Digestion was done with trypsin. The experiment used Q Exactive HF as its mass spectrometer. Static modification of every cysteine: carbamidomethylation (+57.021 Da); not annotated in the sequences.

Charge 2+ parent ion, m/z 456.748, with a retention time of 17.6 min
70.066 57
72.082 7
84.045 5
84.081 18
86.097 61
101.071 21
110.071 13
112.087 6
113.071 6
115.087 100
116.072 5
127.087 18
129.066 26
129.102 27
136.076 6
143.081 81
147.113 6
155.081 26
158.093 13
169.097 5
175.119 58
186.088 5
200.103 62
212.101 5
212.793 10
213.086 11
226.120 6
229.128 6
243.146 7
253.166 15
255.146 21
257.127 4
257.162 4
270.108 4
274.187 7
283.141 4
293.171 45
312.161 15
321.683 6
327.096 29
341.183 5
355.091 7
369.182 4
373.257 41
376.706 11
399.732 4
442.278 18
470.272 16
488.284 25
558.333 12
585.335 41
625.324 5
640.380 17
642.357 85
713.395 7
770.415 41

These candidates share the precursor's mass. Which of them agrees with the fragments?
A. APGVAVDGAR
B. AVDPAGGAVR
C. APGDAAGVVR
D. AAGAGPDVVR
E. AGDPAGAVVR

Answer: D (AAGAGPDVVR). Ion types: b and y; matched: 3 for A, 2 for B, 5 for C, 12 for D and 4 for E.

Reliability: 99%
What each peak is:
m/z 70.066: immonium P
m/z 72.082: immonium V
m/z 101.071: AG-CO internal
m/z 112.087: immonium R-NH3
m/z 115.087: a2
m/z 127.087: GP-CO internal
m/z 129.066: AG internal
m/z 143.081: b2
m/z 155.081: GP internal
m/z 158.093: y1-NH3
m/z 175.119: y1
m/z 186.088: GAG internal
m/z 200.103: b3
m/z 213.086: PD internal
m/z 226.120: AGP internal
m/z 257.127: AGAG internal
m/z 257.162: y2-NH3
m/z 270.108: GPD internal
m/z 274.187: y2
m/z 283.141: GAGP internal
m/z 293.171: y5^2
m/z 321.683: y6^2
m/z 373.257: y3
m/z 376.706: y8-H2O^2
m/z 470.272: y4-H2O
m/z 488.284: y4
m/z 585.335: y5
m/z 625.324: y6-NH3
m/z 642.357: y6
m/z 713.395: y7
m/z 770.415: y8